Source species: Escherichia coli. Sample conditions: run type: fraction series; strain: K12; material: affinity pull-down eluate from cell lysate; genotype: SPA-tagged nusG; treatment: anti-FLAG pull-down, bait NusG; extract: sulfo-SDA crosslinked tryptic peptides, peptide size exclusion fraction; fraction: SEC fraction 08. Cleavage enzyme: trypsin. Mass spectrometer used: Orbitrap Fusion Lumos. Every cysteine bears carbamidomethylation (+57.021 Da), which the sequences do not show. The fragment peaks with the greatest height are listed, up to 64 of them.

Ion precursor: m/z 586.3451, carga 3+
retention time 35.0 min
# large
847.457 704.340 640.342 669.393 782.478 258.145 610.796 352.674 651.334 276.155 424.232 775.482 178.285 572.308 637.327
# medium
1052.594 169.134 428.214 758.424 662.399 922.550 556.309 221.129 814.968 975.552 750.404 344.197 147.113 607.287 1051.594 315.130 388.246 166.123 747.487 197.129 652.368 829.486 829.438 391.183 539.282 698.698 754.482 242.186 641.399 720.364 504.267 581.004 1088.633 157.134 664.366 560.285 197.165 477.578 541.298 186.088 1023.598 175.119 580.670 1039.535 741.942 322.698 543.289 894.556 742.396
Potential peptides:
1) KLNAEIIKPVFLDEK, 99%
Chemical formula: C82H137N19O23
Calculated mass: 1756.0135 Da
Precursor mass error: -0.0 ppm
Intensity explained: 54%
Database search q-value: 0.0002
From protein: UPF0246 protein YaaA (yaaA, Q8XA76)
Residues: 183-197
Protein's organism: Escherichia coli
Ions assigned: 847.46 y7, 669.39 b6, 782.48 b7, 258.15 y2-H2O, 651.33 y5, 276.16 y2, 424.23 y7^2, 572.31 internal PVFLD, 169.13 internal PV-CO, 428.21 internal LNAE, 758.42 y13^2, 556.31 b5, 814.97 y14^2, 975.55 y8, 750.40 y6, 344.20 internal PVF, 147.11 y1, 315.13 internal NAE, 197.13 internal PV, 652.37 b6-NH3, 829.44 y7-H2O, 391.18 y3, 539.28 b5-NH3, 754.48 a7, 242.19 b2, 641.40 a6, 504.27 y4, 581.00 precursor-NH3^3 isotope, 1088.63 y9, 186.09 internal NA, 580.67 precursor-NH3^3